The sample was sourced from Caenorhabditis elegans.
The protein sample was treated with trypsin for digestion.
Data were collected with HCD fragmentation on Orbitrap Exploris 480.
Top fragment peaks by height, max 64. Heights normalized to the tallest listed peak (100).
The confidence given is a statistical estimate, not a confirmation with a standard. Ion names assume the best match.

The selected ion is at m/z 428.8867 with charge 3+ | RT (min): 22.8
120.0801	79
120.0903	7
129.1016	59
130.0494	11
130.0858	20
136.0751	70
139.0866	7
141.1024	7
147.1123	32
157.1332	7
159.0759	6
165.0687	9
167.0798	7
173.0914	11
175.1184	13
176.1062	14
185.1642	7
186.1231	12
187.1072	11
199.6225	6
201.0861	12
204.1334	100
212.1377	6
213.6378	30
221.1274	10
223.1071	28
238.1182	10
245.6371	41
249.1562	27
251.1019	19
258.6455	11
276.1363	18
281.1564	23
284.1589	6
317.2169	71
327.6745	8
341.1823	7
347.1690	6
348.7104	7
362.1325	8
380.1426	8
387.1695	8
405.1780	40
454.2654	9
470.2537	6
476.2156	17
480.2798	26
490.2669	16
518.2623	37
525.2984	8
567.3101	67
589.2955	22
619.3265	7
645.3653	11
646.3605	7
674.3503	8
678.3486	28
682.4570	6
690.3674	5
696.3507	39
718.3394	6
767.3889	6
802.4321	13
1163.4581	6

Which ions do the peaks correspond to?
129.1016	y1-H2O
130.0858	y1-NH3
136.0751	immonium Y
147.1123	y1
173.0914	int AE-CO
186.1231	y2-H2O
187.1072	y2-NH3
201.0861	int AE
204.1334	y2
212.1377	b2-CH4SO
223.1071	int SY-CO
251.1019	int SY
276.1363	b2
284.1589	y5++
317.2169	y3
341.1823	b3-CH4SO
362.1325	int ESY-H2O
380.1426	int ESY
387.1695	b3-H2O
405.1780	b3
454.2654	b4-CH4SO
480.2798	y4
490.2669	a4
518.2623	b4
525.2984	b5-CH4SO
567.3101	y5
589.2955	b5
678.3486	y6-H2O
696.3507	y6
718.3394	b6
767.3889	y7

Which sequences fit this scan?
M[Oxidation]KEIAESYLGK
Conf.: 99%

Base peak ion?
m/z 204.1334 is due to y2, that is, the last 2 residues (GK), charge 1+.

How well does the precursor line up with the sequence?
Using the theoretical m/z of 428.8883, one obtains an error of -3.8 ppm.

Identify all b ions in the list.
b2, b3, b4, b5 and b6.

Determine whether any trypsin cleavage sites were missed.
Yes; the enzyme missed 1, after K2.